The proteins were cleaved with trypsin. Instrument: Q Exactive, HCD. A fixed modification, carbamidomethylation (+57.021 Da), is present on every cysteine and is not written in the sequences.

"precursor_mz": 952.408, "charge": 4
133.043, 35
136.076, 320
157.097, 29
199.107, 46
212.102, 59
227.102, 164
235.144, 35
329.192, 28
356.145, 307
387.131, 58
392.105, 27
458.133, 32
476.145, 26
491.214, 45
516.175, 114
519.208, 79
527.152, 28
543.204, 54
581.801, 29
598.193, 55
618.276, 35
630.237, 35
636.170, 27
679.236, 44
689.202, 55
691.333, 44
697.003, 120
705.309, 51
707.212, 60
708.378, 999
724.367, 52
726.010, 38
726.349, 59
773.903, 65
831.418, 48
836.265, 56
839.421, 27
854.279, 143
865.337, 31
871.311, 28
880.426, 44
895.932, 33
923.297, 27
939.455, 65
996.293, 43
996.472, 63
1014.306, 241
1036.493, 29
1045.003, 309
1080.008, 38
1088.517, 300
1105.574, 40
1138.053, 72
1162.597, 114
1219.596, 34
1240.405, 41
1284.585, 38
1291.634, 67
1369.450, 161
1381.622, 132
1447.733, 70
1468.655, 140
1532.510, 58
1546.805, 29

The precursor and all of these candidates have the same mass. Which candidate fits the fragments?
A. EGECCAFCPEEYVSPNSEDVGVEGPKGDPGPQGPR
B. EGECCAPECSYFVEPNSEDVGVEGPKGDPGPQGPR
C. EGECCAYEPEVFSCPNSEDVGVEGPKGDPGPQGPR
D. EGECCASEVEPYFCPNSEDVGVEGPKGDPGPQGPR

Answer A: EGECCAFCPEEYVSPNSEDVGVEGPKGDPGPQGPR.

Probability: 0.99
Matched peaks: 708.378 [y7], 136.076 [imm. Y], 1045.003 [y21^2], 356.145 [internal PEE], 1088.517 [y22^2], 1014.306 [b8], 227.102 [internal PE], 1369.450 [b11], 854.279 [b7], 1468.655 [y28-NH3^2], 697.003 [y21^3], 516.175 [internal CPEE], 1162.597 [y12], 519.208 [internal PEEY], 1138.053 [y23^2], 1447.733 [y15], 1291.634 [y13], 773.903 [y16^2], 939.455 [y19^2], 996.472 [y20^2], 707.212 [b6], 726.349 [y22^3 iso1], 212.102 [internal PN], 1532.510 [b12], 387.131 [internal CPE], 836.265 [b7-H2O], 689.202 [b6-H2O], 543.204 [internal PNSED], 724.367 [y15^2], 705.309 [internal PEEYVS], 831.418 [y17^2], 199.107 [internal PE-CO], 880.426 [y9], 996.293 [b8-H2O], 1240.405 [b10], 1105.574 [y11], 726.010 [y22^3], 1080.008 [y22-NH3^2], 133.043 [imm. C(cam)], 618.276 [internal PEEYV], 895.932 [y18^2], 458.133 [b4-H2O], 1036.493 [y21-NH3^2], 1546.805 [y16], 581.801 [y12^2], 157.097 [internal VG], 329.192 [y3], 636.170 [b5], 392.105 [internal CCA], 476.145 [b4]